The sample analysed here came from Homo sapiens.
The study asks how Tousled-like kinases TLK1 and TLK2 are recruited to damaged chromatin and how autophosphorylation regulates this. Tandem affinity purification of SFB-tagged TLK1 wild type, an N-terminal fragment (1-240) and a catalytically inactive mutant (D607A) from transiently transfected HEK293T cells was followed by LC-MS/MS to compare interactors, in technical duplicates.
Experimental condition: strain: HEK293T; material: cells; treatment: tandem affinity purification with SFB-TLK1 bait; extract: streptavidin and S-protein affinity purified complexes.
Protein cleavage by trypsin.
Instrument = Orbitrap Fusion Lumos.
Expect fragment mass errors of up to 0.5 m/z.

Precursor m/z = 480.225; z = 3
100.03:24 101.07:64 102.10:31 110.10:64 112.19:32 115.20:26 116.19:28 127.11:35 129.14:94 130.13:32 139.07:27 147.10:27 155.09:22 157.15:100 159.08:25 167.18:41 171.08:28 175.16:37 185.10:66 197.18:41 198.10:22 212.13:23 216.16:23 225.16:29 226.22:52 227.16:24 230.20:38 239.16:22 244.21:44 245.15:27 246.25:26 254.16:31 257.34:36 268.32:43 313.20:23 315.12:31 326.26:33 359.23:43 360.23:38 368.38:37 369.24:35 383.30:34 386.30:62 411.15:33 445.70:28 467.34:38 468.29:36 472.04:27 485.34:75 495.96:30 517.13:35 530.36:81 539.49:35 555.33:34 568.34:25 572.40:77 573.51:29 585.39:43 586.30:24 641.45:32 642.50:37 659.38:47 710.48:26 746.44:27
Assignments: 147.10 [y1], 254.16 [b2], 185.10 [b3++], 257.34 [b5++], 226.22 [a2], 129.14 [a1 or y1-H2O]
Leading candidate: RPDSGC(cam)STSKDTK
ID confidence: fairly confident
PTMs: carbamidomethylation on C6
Chemical formula: C55H95N19O24S
Cleavages seen: 4 of 12
Source protein: Delta-like protein 1 (DLL1, O00548)
Location: 691-703
Species: Homo sapiens
Residues whose order the peaks leave open: R1-P2, S4-G5, C6-T12